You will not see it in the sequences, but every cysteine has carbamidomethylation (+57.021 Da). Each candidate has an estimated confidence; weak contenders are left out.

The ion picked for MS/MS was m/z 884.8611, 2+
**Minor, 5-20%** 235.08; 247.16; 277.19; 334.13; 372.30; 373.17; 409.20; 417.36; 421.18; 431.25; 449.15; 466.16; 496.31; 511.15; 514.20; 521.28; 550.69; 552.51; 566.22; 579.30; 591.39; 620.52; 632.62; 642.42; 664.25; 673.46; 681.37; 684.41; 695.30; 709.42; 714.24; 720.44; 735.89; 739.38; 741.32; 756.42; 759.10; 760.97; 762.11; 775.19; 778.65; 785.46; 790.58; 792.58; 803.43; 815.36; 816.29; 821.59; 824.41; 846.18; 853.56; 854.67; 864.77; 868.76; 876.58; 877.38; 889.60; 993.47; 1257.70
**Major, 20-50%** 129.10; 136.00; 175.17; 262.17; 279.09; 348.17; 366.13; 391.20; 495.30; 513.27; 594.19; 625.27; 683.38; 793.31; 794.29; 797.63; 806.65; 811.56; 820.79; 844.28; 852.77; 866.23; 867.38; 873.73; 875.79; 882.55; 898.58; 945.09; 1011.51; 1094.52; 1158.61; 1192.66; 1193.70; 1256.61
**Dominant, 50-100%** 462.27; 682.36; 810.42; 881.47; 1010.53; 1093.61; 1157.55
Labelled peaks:
y1 +R 175.17
y2 +S 262.17
y3 +E 391.20
y4 +A 462.27
y5 +Y 625.27
y6 +G 682.36
y7 +Q 810.42
y8 +A 881.47
y9 +E 1010.53
y10 +M[Oxidation] 1157.55
y10^2 579.30
y11 +V 1256.61
y14^2 +DSM[Oxidation] 803.43
b2 +YD 279.09
b3 +S 366.13
b4 +M[Oxidation] 513.27
y9-17 993.47
b3-18 348.17
b4-18 495.30
b5-18 594.19
b6-18 741.32
precursor-18^2 875.79
b4-18+i 496.31
y6+i 683.38
y7+i 811.56
y8+i 882.55
y9+i 1011.51
y10+i 1158.61
y11+i 1257.70
Top candidate: YDSM[Oxidation]VM[Oxidation]EAQGYAESR (high, 99%)
Modified residues: oxidation on M4 and oxidation on M6; Molecular formula: C72H109N19O29S2; Mass error: -0.2 ppm; Matched intensity: 45%; Organism: Toxoplasma gondii; Neutral mass: 1767.708 Da

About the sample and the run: Taxonomy: Toxoplasma gondii. Proteins were cut into peptides with trypsin. Instrument: Orbitrap Eclipse. Fragment masses are of low resolution, good to about 0.5 m/z.